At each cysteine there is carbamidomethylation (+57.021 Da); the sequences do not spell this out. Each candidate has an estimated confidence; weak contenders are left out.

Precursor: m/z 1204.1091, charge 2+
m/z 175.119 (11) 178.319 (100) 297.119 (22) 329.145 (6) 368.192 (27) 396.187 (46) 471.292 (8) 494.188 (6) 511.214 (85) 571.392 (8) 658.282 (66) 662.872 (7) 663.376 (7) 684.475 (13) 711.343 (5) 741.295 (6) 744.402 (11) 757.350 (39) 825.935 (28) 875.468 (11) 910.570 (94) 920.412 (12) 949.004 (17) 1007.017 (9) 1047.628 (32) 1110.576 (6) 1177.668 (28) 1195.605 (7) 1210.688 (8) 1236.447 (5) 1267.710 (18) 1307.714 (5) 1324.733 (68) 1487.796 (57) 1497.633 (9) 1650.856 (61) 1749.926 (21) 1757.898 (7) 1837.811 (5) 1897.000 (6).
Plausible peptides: {"(-17.03)-QANVDFVYYGGYHPELGLILR": "75%", "(-17.03)-QANVDFVYYGGYHPELGLLLR": "25%"}
Peak annotations under the best match: 175.119: y_1, 297.119: b_3, 329.145: NVD internal, 368.192: a_4, 396.187: b_4, 494.188: b_5-NH3, 511.214: b_5, 571.392: y_5, 658.282: b_6, 662.872: y_12++, 663.376: y_12++ isotope, 684.475: y_6, 744.402: y_13++, 757.350: b_7, 825.935: y_14++, 875.468: y_15++, 910.570: y_8, 920.412: b_8, 949.004: y_16++, 1047.628: y_9, 1210.688: y_10, 1267.710: y_11, 1307.714: y_12-NH3, 1324.733: y_12, 1487.796: y_13, 1497.633: b_13, 1650.856: y_14, 1749.926: y_15, 1897.000: y_16

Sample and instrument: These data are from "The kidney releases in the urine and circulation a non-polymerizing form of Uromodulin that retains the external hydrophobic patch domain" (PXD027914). Experimental condition: organism: Homo sapiens; method: Orbitrap Fusion Lumos, trypsin digest, EThcD. Protease: trypsin. Fragmentation method: HCD.